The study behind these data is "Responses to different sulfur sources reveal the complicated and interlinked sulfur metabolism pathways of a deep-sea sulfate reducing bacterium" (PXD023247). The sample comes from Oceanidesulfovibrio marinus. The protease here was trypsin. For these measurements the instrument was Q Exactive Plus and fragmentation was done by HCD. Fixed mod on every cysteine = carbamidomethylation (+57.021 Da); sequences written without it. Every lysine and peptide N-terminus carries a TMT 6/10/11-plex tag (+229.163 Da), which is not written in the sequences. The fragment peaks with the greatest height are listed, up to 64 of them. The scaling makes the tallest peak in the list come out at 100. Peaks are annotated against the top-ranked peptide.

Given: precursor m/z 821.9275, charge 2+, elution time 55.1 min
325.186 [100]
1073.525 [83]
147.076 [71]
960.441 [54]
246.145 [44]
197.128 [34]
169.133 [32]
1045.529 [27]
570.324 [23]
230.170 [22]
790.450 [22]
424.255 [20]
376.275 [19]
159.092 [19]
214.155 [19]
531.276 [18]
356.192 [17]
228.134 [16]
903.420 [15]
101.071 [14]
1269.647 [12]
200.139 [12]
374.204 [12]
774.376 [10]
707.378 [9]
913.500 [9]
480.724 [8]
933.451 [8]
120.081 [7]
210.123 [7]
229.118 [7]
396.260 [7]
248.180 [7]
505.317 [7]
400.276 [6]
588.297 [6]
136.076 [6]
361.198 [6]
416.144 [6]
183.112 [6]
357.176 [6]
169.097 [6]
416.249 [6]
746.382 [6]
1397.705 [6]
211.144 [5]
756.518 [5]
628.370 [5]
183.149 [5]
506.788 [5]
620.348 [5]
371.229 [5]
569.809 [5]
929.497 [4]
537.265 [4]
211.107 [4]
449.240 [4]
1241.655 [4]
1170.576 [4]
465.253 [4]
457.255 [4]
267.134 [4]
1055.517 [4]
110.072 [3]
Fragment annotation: 147.076 (y1 +Q), 246.145 (y2 +V), 374.204 (y3 +Q), 570.324 (y5 +PV), 416.249 (b1 +W), 531.276 (b2 +D), 588.297 (b3 +G), 774.376 (b4 +W), 903.420 (b5 +E), 960.441 (b6 +G), 1073.525 (b7 +L), 1170.576 (b8 +P), 1269.647 (b9 +V), 1397.705 (b10 +Q), 228.134 (y2-H2O), 229.118 (y2-NH3), 356.192 (y3-H2O), 357.176 (y3-NH3), 1055.517 (b7-H2O), 746.382 (a4), 1045.529 (a7), 1241.655 (a9), 169.133 (int PV-CO), 183.149 (int LP-CO), 197.128 (int PV), 211.144 (int LP), 325.186 (int PVQ), 424.255 (int PVQV), 101.071 (imm. Q), 159.092 (imm. W), 230.170 (cleaved tag)
Top candidate: WDGWEGLPVQVQ
Posterior probability: 99%
Not ruled out: none
Modified residues: only the fixed ones
Molecular formula: C74[13C]4H112N17[15N]O21
Precursor mass error: +3.1 ppm
Share of listed intensity explained: 74%
Bonds covered: 11 of 11
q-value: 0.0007
Source protein: (Fe-S)-binding protein (DQK91_09065, A0A6P1ZGE9)
Protein's organism: Oceanidesulfovibrio marinus
Measured neutral mass: 1641.840 Da
Specificity: one end was not made by the enzyme
Stretches of unproven order: none